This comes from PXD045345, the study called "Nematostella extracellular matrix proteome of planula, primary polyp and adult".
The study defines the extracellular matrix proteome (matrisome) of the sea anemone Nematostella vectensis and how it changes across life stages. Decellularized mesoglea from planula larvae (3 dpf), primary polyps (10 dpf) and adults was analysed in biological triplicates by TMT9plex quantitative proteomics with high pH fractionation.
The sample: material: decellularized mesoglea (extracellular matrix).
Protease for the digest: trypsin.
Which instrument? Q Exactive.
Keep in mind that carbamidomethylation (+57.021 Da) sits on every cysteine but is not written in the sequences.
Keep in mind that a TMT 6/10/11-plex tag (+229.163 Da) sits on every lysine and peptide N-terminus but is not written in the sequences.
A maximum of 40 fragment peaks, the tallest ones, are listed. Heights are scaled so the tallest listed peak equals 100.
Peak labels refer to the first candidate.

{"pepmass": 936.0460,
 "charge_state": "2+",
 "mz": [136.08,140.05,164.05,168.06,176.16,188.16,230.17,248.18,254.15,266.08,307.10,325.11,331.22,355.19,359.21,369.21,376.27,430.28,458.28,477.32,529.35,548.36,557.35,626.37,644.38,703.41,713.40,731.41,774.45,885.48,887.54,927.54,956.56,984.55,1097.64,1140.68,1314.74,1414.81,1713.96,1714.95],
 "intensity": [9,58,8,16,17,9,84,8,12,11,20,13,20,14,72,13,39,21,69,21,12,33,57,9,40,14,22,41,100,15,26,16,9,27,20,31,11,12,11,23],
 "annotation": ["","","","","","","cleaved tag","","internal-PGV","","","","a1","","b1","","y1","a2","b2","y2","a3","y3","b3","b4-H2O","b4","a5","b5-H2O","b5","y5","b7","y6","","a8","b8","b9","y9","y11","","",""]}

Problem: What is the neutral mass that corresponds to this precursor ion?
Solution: 1870.077 Da [(m/z − 1.00728) × 2].

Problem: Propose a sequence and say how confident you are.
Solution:
1) EVVSSPGVLPEATK: secure, 99%

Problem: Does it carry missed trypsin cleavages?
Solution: No.